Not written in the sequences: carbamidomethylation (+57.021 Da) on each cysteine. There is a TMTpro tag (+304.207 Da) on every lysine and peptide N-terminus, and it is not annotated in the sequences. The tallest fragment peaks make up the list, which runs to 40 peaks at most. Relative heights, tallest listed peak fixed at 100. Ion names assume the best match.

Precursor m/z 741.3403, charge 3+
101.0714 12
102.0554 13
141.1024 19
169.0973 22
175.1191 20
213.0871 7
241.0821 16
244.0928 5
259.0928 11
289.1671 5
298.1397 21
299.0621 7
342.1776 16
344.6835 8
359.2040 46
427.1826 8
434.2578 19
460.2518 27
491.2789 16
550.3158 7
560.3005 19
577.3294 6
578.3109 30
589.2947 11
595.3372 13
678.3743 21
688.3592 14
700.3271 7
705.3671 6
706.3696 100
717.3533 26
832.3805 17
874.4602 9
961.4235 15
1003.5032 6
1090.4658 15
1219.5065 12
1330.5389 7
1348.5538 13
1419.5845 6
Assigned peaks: 175.1191 = y1, 359.2040 = y3, 460.2518 = y4, 589.2947 = y5, 717.3533 = y6, 832.3805 = y7, 961.4235 = y8, 1090.4658 = y9, 1219.5065 = y10, 1348.5538 = y11, 1419.5845 = y12, 434.2578 = b1, 491.2789 = b2, 578.3109 = b3, 706.3696 = b4, 874.4602 = b6, 1003.5032 = b7, 342.1776 = y3-NH3, 700.3271 = y6-NH3, 1330.5389 = y11-H2O, 560.3005 = b3-H2O, 688.3592 = b4-H2O, 550.3158 = a3, 678.3743 = a4, 141.1024 = int PA-CO, 169.0973 = int PA, 241.0821 = int EE-H2O, 244.0928 = int DQ, 259.0928 = int EE, 298.1397 = int PAE, 427.1826 = int PAEE, 101.0714 = imm. Q, 102.0554 = imm. E
Suggested sequence: EGSQPAEEEEDQETPSR, almost certain, 99%
Modified residues: only the fixed ones
Calculated mass: 2220.9943 Da
Bond coverage: 15 of 16
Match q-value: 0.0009
Source protein: Apoptotic chromatin condensation inducer in the nucleus (ACIN1, Q9UKV3)
Residues: 241-257
Taxon: Homo sapiens
Precursor neutral mass: 2220.999 Da
Peptide ends: one end was not made by the enzyme

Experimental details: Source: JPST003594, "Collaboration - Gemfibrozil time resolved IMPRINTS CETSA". Source organism: Homo sapiens. Sample conditions: strain: PC3; fraction: 8. Digestion was done with trypsin. Fragmentation: HCD; instrument: Q Exactive.